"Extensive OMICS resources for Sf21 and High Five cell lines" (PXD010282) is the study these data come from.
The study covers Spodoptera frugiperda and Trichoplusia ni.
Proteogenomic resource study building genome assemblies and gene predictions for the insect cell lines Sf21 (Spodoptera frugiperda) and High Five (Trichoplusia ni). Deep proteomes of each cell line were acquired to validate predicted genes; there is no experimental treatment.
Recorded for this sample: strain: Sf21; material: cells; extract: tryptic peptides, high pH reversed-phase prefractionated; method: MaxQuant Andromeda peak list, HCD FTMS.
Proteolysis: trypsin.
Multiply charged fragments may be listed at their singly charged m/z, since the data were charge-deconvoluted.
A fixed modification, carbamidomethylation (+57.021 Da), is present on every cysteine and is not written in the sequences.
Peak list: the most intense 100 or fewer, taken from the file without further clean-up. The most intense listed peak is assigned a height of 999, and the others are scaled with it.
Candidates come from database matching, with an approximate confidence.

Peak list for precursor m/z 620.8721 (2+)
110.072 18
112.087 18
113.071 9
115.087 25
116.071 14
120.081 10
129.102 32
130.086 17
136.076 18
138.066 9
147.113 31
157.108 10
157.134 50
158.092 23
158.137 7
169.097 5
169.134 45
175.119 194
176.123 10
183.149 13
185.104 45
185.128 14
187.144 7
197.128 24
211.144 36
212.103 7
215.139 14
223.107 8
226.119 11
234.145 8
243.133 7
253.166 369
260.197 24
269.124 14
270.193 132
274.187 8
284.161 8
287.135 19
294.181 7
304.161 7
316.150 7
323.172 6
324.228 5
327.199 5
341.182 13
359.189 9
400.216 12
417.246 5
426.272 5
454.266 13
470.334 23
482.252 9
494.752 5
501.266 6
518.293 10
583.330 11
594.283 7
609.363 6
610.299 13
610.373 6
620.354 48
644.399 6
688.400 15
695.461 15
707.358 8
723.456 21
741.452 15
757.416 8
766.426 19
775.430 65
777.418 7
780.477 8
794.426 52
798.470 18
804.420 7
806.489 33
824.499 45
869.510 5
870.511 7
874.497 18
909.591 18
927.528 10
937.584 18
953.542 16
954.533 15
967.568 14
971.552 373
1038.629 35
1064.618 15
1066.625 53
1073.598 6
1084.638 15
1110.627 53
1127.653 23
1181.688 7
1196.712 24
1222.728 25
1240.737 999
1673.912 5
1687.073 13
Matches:
1. IRPVSGITLER (confidence 0.99)
Chemical formula: C54H97N17O16
Cleavages seen: 10 of 10
Order not fixed by the main ion series: none
Labelled peaks: 112.09 [imm(R-NH3)], 157.11 [y1-H2O], 158.09 [y1-NH3], 169.13 [internal-PV-CO], 175.12 [y1], 176.12 [y1 isotope], 187.14 [internal-IT-CO], 197.13 [internal-PV], 215.14 [internal-IT], 243.13 [internal-LE], 253.17 [b2-NH3], 270.19 [b2], 284.16 [internal-PVS], 287.14 [y2-NH3], 304.16 [y2], 341.18 [internal-PVSG], 400.22 [y3-NH3], 417.25 [y3], 454.27 [internal-PVSGI], 501.27 [y4-NH3], 518.29 [y4], 610.37 [b6], 688.40 [y6], 695.46 [a7], 723.46 [b7], 757.42 [y7-H2O], 775.43 [y7], 806.49 [b8-H2O], 824.50 [b8], 874.50 [y8], 909.59 [a9], 937.58 [b9], 953.54 [y9-H2O], 954.53 [y9-NH3], 971.55 [y9], 1038.63 [a10], 1066.63 [b10], 1110.63 [y10-NH3], 1127.65 [y10], 1240.74 [parent]